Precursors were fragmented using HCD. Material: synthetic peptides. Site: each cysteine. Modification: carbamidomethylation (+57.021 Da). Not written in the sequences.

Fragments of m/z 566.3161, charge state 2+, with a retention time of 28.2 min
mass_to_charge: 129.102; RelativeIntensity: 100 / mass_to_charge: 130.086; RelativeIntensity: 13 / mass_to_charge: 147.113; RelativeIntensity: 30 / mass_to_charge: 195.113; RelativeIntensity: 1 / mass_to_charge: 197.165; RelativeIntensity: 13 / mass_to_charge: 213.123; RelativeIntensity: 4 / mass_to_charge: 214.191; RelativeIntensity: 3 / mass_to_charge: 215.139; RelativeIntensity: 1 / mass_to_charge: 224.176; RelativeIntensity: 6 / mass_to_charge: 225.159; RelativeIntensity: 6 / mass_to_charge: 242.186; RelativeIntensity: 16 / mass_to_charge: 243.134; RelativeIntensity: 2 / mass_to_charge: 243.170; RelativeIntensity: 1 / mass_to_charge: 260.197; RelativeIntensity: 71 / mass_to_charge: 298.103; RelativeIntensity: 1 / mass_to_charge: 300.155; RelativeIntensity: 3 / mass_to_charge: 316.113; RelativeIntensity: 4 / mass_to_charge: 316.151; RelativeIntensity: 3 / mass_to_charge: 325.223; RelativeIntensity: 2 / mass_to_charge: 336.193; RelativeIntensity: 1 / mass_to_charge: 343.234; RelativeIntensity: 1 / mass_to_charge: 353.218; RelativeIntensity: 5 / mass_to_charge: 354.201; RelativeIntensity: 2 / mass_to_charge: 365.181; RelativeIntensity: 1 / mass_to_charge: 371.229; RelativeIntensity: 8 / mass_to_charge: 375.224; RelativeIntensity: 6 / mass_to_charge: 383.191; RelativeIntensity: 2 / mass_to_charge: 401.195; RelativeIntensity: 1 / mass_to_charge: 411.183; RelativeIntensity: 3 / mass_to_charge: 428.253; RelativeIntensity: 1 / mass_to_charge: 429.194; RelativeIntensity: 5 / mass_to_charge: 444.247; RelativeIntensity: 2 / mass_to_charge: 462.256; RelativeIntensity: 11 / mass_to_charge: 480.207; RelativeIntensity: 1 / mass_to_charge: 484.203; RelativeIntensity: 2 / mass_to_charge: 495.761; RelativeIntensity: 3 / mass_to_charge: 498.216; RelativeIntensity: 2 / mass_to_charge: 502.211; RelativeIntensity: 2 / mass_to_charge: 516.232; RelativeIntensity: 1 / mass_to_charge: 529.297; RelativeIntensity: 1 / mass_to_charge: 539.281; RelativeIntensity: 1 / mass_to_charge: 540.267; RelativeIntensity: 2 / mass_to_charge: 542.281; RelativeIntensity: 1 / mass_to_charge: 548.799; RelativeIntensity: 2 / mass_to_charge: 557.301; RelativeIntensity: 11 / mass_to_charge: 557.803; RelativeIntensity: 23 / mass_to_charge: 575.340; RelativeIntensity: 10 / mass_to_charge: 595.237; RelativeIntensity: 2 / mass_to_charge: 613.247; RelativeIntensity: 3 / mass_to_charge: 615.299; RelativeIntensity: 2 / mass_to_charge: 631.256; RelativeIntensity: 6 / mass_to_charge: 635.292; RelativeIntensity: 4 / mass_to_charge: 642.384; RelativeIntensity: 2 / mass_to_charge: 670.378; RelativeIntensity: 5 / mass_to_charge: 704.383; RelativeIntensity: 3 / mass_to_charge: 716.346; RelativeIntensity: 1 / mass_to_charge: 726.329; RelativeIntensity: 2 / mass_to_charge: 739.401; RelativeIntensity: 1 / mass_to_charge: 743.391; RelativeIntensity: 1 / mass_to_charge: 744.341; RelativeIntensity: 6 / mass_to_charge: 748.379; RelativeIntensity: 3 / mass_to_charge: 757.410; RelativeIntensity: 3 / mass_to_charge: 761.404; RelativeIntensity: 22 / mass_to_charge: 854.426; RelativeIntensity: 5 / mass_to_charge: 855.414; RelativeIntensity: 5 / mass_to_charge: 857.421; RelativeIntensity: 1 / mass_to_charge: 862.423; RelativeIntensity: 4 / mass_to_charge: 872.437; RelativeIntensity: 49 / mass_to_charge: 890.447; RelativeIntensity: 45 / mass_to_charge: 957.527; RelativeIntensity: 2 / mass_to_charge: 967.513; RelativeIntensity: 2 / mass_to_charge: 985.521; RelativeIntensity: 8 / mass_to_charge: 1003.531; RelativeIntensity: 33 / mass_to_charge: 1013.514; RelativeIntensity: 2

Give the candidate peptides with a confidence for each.
#1 KLEGELSDLK: near certain

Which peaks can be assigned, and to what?
129.102 (y1-H2O), 260.197 (y2), 872.437 (b8), 890.447 (y8), 1003.531 (y9), 147.113 (y1), 557.803 (prec-NH3++), 761.404 (y7), 242.186 (b2), 130.086 (y1-NH3), 462.256 (y4), 575.340 (y5), 371.229 (b3), 985.521 (b9), 375.224 (y3), 225.159 (b2-NH3), 224.176 (b2-H2O), 854.426 (b8-H2O), 670.378 (b6), 855.414 (b8-NH3), 353.218 (b3-H2O), 316.113 (internal-EGE), 300.155 (internal-LEG), 704.383 (y6), 757.410 (b7), 214.191 (a2), 316.151 (internal-LSD), 243.134 (internal-LE), 354.201 (b3-NH3), 642.384 (a6), 540.267 (b5-NH3), 957.527 (a9), 444.247 (y4-H2O), 967.513 (b9-H2O), 298.103 (internal-EGE-H2O), 215.139 (internal-LE-CO), 539.281 (b5-H2O), 243.170 (y2-NH3), 743.391 (y7-H2O), 739.401 (b7-H2O), 343.234 (a3), 428.253 (b4)

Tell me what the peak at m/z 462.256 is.
Identity of m/z 462.256: y4 - the last 4 residues (SDLK), charge 1+.

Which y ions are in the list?
y1, y2, y3, y4, y5, y6, y7, y8 and y9.

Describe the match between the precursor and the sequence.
-0.6 ppm, based on a calculated m/z of 566.3164.